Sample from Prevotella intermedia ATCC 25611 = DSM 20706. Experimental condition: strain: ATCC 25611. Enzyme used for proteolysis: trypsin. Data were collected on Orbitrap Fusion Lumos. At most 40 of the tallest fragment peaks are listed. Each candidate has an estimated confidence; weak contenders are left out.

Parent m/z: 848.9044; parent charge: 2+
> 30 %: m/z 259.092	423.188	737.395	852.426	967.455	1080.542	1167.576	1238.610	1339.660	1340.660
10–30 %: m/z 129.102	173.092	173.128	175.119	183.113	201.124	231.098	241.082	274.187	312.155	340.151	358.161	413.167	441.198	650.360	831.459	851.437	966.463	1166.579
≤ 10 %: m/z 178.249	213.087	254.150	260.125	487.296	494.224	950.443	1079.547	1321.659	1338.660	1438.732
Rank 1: EEVTASIDN[Deamidated]SYNVVR
Probability: 0.99
Chemical formula: C71H113N19O29
Monoisotopic mass: 1695.7952 Da
Precursor error: -0.5 ppm
Intensity explained: 80%
Bond coverage: 12 of 14
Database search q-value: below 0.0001
Precursor neutral mass: 1695.794 Da
Stretches of unproven order: N12-V13
Fragment ions: 173.092 = int TA; 173.128 = int VT-CO; 175.119 = y1; 183.113 = int VT-H2O; 201.124 = int VT; 231.098 = a2; 241.082 = b2-H2O; 259.092 = b2; 260.125 = int TAS; 274.187 = y2; 340.151 = b3-H2O; 358.161 = b3; 441.198 = b4-H2O; 487.296 = y4; 650.360 = y5; 737.395 = y6; 852.426 = y7; 967.455 = y8; 1080.542 = y9; 1167.576 = y10; 1238.610 = y11; 1321.659 = y12-H2O; 1339.660 = y12; 1340.660 = y12 M+1; 1438.732 = y13